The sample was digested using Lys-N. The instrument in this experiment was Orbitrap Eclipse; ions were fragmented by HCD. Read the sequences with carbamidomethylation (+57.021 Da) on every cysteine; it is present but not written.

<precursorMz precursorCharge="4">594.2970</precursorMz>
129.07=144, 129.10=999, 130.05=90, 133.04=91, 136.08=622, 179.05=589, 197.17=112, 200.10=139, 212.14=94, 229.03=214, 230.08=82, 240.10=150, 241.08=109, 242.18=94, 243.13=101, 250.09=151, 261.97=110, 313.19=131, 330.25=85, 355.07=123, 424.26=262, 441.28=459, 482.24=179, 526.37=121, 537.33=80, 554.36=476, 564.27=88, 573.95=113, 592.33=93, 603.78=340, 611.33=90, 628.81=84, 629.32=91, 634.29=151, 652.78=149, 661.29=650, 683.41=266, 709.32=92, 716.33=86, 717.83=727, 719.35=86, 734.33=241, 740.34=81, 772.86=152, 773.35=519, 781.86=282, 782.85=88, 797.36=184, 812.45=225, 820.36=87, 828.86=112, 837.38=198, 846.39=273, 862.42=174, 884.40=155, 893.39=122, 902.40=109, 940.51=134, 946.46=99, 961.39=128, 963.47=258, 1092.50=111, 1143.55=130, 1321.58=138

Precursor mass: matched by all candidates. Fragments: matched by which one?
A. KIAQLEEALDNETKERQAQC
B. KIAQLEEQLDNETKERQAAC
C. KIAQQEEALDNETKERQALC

KIAQLEEQLDNETKERQAAC, choice B. Matched b and y fragment ions: 8 for A, 19 for B and 3 for C.

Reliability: almost certain
Ion assignments: 179.05 [y1], 250.09 [y2], 734.33 [y6], 862.42 [y7], 963.47 [y8], 482.24 [y8++], 1092.50 [y9], 603.78 [y10++], 1321.58 [y11], 661.29 [y11++], 717.83 [y12++], 781.86 [y13++], 846.39 [y14++], 242.18 [b2], 441.28 [b4], 554.36 [b5], 683.41 [b6], 812.45 [b7], 940.51 [b8], 652.78 [y11-NH3++], 709.32 [y12-NH3++], 772.86 [y13-H2O++], 773.35 [y13-NH3++], 837.38 [y14-H2O++], 902.40 [y15-NH3++], 424.26 [b4-NH3], 212.14 [b4-H2O++], 526.37 [a5], 200.10 [int(AQ)], 230.08 [int(DN)], 243.13 [int(LE)], 313.19 [int(IAQ)], 133.04 [immonium C(cam)]